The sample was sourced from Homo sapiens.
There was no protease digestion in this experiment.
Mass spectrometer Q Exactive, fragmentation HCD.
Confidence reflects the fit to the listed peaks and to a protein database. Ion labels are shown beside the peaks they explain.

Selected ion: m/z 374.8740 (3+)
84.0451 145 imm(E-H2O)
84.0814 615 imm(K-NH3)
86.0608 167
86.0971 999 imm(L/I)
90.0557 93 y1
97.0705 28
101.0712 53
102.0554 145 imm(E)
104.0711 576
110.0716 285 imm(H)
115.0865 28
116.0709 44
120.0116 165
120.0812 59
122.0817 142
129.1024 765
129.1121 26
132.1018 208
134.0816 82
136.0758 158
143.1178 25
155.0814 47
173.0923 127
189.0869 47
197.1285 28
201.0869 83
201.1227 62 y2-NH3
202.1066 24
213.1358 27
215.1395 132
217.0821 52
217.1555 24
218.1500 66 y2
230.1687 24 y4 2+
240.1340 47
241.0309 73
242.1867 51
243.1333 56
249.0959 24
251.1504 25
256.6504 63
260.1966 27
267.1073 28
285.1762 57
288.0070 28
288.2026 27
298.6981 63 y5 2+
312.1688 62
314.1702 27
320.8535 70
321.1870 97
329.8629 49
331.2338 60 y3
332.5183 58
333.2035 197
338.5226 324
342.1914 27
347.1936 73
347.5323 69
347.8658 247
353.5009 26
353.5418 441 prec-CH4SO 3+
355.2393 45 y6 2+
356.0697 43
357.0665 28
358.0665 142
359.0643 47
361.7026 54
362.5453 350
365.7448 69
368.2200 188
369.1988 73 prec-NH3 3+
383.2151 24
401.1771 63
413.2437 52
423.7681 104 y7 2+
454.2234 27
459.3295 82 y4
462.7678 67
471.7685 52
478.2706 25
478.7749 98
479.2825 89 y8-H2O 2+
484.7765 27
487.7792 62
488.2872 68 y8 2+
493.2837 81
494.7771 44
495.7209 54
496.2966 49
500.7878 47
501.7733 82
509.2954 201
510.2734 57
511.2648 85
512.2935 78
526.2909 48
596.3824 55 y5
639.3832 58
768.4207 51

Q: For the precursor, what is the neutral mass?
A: Computed: 1121.600 Da. Method: (m/z − 1.00728) × 3.

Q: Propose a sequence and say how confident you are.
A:
#1 M(ox)EHIHKLKA, probability 0.99